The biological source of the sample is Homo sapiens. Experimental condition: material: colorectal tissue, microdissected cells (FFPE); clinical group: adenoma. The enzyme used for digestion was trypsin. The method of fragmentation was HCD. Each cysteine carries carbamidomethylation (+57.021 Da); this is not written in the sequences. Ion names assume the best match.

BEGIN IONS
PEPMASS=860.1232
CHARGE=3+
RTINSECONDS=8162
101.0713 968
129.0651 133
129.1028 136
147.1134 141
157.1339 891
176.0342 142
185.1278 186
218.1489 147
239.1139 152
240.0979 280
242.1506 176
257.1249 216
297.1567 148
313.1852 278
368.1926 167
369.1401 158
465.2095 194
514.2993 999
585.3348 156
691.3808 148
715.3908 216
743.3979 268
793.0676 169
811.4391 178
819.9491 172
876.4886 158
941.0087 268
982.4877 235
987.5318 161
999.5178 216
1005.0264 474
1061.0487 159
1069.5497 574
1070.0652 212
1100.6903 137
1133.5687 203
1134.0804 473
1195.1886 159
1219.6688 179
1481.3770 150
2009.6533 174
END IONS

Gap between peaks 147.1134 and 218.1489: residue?
The step is 71.0355; alanine (A) has residue mass 71.0371 and matches it.

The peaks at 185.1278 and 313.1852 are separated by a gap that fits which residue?
The separation is 128.0574, consistent with glutamine (Q) at residue mass 128.0586.

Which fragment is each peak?
y1 147.11
y2 218.15
y5 514.30
y6 585.33
y8 743.40
y10 999.52
y15 2+ 819.95
y16 2+ 876.49
y17 2+ 941.01
y18 2+ 1005.03
y19 2+ 1069.55
b2 185.13
b3 313.19
y1-H2O 129.10
y10-NH3 982.49
y15-NH3 2+ 811.44
y19-NH3 2+ 1061.05
a2 157.13
int. LQ 242.15
int. QQ 257.12
int. PAQ 297.16
int. APAQ 368.19
immonium Q 101.07

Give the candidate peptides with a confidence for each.
- ALQQEQEIEQRLLQQGTAPAQAK (prob. 99%)